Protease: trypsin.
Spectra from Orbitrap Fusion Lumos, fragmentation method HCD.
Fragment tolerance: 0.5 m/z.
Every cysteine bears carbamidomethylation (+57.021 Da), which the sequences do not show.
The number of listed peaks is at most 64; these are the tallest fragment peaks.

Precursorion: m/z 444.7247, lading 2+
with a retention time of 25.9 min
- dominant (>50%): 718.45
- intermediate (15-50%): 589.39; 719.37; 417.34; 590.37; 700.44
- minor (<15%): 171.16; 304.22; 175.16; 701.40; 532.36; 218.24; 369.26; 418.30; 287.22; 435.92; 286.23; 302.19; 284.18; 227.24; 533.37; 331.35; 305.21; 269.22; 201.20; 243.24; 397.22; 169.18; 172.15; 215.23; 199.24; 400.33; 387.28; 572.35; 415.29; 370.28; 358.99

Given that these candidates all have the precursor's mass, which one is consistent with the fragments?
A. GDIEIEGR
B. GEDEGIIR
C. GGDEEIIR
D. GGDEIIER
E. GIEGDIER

It is E, GIEGDIER. Match counts for b and y ions: 5 for A, 2 for B, 3 for C, 5 for D and 7 for E.

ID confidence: firm, 99%
Peak assignments:
171.16,b2
175.16,y1
287.22,y2-NH3
304.22,y2
417.34,y3
418.30,y3 13C
435.92,p-H2O^2
532.36,y4
533.37,y4 13C
589.39,y5
590.37,y5 13C
700.44,y6-H2O
718.45,y6
719.37,y6 13C